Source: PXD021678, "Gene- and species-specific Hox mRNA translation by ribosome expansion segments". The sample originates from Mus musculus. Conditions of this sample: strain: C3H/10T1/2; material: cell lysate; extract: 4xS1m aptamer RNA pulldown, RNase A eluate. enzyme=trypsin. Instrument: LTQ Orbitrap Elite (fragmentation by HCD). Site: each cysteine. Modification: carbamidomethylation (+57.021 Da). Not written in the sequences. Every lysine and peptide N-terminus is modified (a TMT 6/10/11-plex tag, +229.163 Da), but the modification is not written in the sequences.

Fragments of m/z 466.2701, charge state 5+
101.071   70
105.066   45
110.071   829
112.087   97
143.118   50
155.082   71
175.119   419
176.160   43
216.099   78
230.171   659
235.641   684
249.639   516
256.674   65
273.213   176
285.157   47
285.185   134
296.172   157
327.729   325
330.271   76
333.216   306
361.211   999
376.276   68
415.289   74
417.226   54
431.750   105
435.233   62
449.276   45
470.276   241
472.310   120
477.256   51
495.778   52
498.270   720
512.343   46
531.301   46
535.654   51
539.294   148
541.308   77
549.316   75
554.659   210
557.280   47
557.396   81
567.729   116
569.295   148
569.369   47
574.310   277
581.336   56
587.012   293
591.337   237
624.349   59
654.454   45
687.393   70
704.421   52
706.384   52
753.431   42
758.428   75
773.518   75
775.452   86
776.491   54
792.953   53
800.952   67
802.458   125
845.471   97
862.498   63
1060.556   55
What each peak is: 175.119 [y1]; 591.337 [y4]; 296.172 [y4²⁺]; 704.421 [y5]; 775.452 [y6]; 862.498 [y7]; 431.750 [y7²⁺]; 495.778 [y8²⁺]; 539.294 [y9²⁺]; 624.349 [y11²⁺]; 535.654 [y12³⁺]; 554.659 [y13³⁺]; 587.012 [y14³⁺]; 361.211 [b1]; 498.270 [b2]; 249.639 [b2²⁺]; 285.157 [b3²⁺]; 477.256 [y3-NH3]; 574.310 [y4-NH3]; 687.393 [y5-NH3]; 758.428 [y6-NH3]; 845.471 [y7-NH3]; 1060.556 [y9-NH3]; 333.216 [a1]; 470.276 [a2]; 541.308 [a3]; 155.082 [int(PG)]; 216.099 [int(SQ)]; 415.289 [int(GK)]; 417.226 [int(PYR)]; 472.310 [int(GKG)]; 512.343 [int(PGK)]; 101.071 [imm. Q]; 110.071 [imm. H]; 112.087 [imm. R-NH3]; 230.171 [whole tag]
Best candidate: MHAPGKGLSQSALPYRR
Chance of being right: 0.99
Bond coverage: 13 of 16
Observed mass: 2326.314 Da
Residues the ladder does not order: G7-L8, P14-R16